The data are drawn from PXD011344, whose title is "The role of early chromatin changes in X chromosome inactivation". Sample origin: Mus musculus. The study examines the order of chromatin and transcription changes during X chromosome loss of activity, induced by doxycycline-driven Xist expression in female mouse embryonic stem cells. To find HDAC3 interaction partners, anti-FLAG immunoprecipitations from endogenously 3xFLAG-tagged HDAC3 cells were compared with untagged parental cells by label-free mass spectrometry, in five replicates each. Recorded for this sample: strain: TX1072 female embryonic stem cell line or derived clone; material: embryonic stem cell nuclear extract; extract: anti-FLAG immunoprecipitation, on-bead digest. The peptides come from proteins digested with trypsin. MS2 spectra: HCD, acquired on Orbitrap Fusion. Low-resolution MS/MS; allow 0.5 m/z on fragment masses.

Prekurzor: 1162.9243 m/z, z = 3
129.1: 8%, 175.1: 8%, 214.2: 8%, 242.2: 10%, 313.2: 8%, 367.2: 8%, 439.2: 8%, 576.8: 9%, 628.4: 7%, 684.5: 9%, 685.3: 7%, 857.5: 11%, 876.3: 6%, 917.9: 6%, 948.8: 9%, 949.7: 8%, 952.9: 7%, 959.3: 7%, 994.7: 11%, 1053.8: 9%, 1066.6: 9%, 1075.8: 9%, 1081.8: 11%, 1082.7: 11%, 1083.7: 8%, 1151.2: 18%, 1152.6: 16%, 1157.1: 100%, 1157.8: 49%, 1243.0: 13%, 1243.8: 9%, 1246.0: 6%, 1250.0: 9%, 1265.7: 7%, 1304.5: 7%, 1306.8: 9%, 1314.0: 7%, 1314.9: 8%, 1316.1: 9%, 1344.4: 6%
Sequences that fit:
  QLAAAFQEEFTVREDLMGLAIGTHGANIQQAR selected as M+1 [0.85]
  other [0.15]
Modified residues: none
Calculated monoisotopic mass: 3484.7521 Da
Backbone bonds with an ion: 10 of 31
Precursor neutral mass: 3485.751 Da (M+1 peak)
Fragment ions: 1152.6 (y11), 857.5 (y8), 994.7 (y9), 242.2 (b2), 1075.8 (b19^2), 1250.0 (y23^2), 1066.6 (b19-18^2), 576.8 (y11^2), 214.2 (a2), 175.1 (y1), 313.2 (b3), 367.2 (b4-17), 1265.7 (y12), 876.3 (y17^2)